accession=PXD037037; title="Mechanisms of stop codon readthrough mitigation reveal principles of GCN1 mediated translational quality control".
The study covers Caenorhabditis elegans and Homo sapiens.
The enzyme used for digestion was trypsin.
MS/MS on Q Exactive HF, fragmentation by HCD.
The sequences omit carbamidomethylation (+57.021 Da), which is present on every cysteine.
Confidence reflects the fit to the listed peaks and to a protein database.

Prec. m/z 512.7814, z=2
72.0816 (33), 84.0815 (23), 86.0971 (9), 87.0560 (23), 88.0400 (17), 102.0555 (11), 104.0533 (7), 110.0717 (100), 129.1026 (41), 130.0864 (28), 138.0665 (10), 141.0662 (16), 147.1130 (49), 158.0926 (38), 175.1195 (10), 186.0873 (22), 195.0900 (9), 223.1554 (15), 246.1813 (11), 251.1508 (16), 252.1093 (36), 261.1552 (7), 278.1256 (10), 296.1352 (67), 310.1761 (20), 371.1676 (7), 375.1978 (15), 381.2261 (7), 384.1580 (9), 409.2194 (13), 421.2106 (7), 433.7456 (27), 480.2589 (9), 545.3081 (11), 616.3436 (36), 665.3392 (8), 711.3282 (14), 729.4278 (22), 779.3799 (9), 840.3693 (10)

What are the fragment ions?
y1 = 147.1130; y2 = 246.1813; y5 = 545.3081; y6 = 616.3436; y7 = 729.4278; y8^2+ = 433.7456; b3 = 296.1352; b4 = 409.2194; b5 = 480.2589; b7 = 665.3392; b8 = 779.3799; y1-H2O = 129.1026; y1-NH3 = 130.0864; b2-H2O = 141.0662; b3-H2O = 278.1256; a4 = 381.2261; int(AN-CO) = 158.0926; int(AN) = 186.0873; int(GH) = 195.0900; int(HL-CO) = 223.1554; int(HL) = 251.1508; int(AANN) = 371.1676; imm(V) = 72.0816; imm(K-NH3) = 84.0815; imm(L/I) = 86.0971; imm(N) = 87.0560; imm(H) = 110.0717

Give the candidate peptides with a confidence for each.
TGHLAANNVK
Probability correct: 99%
Next best: nothing close

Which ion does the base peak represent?
You are looking at imm(H) at m/z 110.0717, which corresponds to the immonium ion of histidine.

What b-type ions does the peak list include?
b3, b4, b5, b7 and b8.

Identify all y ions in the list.
y1, y2, y5, y6, y7 and y8.